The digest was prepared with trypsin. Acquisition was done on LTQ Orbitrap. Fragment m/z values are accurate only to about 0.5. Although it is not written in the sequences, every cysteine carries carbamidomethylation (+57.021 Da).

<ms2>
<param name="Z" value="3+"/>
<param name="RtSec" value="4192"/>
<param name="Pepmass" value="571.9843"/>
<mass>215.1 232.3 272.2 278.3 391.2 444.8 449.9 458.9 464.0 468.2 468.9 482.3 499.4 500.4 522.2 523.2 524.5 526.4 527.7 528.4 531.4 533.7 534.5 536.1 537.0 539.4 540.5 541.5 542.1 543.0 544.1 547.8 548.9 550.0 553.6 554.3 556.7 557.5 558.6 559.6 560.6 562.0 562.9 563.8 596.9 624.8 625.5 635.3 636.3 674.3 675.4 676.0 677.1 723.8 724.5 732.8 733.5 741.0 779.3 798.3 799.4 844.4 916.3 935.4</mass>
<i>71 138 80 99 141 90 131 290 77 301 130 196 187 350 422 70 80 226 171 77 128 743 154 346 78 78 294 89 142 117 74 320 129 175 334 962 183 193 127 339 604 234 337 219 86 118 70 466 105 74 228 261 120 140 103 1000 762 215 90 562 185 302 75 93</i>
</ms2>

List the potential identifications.
1) DK(+6.02)DTLSIHYLMLPR(+6.02)	99%

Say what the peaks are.
y3 = 391.2, b8++ = 458.9, y7++ = 468.2, y4 = 522.2, y4 M+1 = 523.2, y8++ = 524.5, y13+++ = 533.7, b9++ = 540.5, b10++ = 596.9, y10++ = 624.8, y5 = 635.3, y5 M+1 = 636.3, y11++ = 675.4, y12++ = 732.8, b7 = 779.3, y6 = 798.3, y6 M+1 = 799.4, b8 = 916.3, y7 = 935.4

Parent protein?
Isoleucine--tRNA ligase, cytoplasmic (Iars1, Q8BU30), residues 795 to 808.

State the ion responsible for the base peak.
The peak at m/z 732.8 is assigned to y12++, which represents the last 12 residues (DTLSIHYLMLPR), charge 2+.

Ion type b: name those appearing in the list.
b7, b8, b9 and b10.

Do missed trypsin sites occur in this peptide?
Zero.